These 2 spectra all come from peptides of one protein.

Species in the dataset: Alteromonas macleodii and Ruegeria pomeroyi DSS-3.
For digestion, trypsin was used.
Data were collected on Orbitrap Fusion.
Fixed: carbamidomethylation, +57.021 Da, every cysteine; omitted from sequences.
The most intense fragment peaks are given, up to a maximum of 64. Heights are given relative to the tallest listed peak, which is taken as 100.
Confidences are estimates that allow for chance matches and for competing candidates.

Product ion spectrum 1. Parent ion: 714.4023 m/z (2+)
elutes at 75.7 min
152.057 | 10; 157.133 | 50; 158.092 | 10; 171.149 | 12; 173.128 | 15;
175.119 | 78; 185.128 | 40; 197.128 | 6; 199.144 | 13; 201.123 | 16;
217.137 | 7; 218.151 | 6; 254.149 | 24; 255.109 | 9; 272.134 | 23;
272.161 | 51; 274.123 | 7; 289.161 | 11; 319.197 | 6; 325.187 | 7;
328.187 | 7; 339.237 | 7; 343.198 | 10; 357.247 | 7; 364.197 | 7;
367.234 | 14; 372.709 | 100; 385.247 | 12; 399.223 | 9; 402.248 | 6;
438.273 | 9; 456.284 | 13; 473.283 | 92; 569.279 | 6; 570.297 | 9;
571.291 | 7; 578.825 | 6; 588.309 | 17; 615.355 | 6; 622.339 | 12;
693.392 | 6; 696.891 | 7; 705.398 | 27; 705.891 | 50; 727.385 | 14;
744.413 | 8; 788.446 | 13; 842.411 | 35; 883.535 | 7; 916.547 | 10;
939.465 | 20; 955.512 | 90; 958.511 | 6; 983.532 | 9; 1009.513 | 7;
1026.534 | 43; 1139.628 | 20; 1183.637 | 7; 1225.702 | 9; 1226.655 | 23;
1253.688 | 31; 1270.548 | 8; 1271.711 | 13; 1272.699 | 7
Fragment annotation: 372.709 y6++; 473.283 y4; 955.512 b9; 175.119 y1; 272.161 b3; 157.133 a2; 705.891 precursor-NH3++; 1026.534 y9-NH3; 185.128 b2; 842.411 y7-NH3; 1253.688 b12; 705.398 precursor-H2O++; 254.149 b3-H2O; 1226.655 y11-NH3; 272.134 y2-NH3; 1139.628 b11; 588.309 y5; 201.123 int. LS; 173.128 int. LS-CO; 367.234 b4-H2O; 727.385 y6-NH3; 456.284 b5; 622.339 y11++; 385.247 b4; 289.161 y2; 158.092 y1-NH3; 570.297 y5-H2O; 438.273 b5-H2O; 744.413 y6; 571.291 y5-NH3; 357.247 a4; 364.197 y6-NH3++; 402.248 y3; 578.825 y10++
Interpretation: ALSLAIDRDAINR
Reliability: 99%
Not ruled out: none in contention

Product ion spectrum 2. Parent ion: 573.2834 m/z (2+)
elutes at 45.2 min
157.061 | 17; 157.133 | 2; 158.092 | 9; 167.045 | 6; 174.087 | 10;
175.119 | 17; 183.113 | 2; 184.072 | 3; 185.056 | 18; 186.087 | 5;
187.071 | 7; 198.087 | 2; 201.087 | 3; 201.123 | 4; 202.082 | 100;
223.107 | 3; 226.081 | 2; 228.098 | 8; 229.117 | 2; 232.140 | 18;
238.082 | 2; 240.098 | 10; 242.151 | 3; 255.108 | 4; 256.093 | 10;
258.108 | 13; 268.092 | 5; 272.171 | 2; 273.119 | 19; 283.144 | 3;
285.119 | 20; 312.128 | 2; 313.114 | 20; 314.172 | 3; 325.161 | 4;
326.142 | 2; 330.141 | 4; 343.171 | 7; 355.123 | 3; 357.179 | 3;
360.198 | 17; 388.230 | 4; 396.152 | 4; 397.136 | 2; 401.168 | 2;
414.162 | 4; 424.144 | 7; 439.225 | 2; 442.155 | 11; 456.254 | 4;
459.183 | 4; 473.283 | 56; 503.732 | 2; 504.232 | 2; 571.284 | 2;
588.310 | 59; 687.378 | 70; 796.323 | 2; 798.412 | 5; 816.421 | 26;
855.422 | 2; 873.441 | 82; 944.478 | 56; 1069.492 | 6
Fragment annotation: 202.082 b2; 873.441 y8; 687.378 y6; 588.310 y5; 944.478 y9; 473.283 y4; 816.421 y7; 313.114 b4-NH3; 273.119 b3; 185.056 b2-NH3; 232.140 y2; 360.198 y3; 175.119 y1; 258.108 int. AGE; 442.155 b5-NH3; 174.087 a2; 256.093 b3-NH3; 240.098 int. AGE-H2O; 158.092 y1-NH3; 343.171 y3-NH3; 187.071 int. GE; 186.087 int. NA; 798.412 y7-H2O; 255.108 b3-H2O; 201.123 int. EV-CO; 459.183 b5; 330.141 b4; 456.254 y4-NH3; 357.179 int. DLQ; 242.151 int. LQ; 184.072 b2-H2O; 571.284 y5-NH3; 312.128 b4-H2O; 401.168 int. GEVD; 229.117 int. EV
Interpretation: SNAGEVDLQGR
Reliability: 90%
Not ruled out: none in contention

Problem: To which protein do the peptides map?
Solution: Oligopeptide ABC transporter, periplasmic oligopeptide-binding protein (SPO0560, Q5LVY4, Ruegeria pomeroyi).

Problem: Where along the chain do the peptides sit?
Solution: SNAGEVDLQGR (310-320), ALSLAIDRDAINR (377-389).

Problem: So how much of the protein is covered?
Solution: Coverage: 24 of 638 residues, 4%.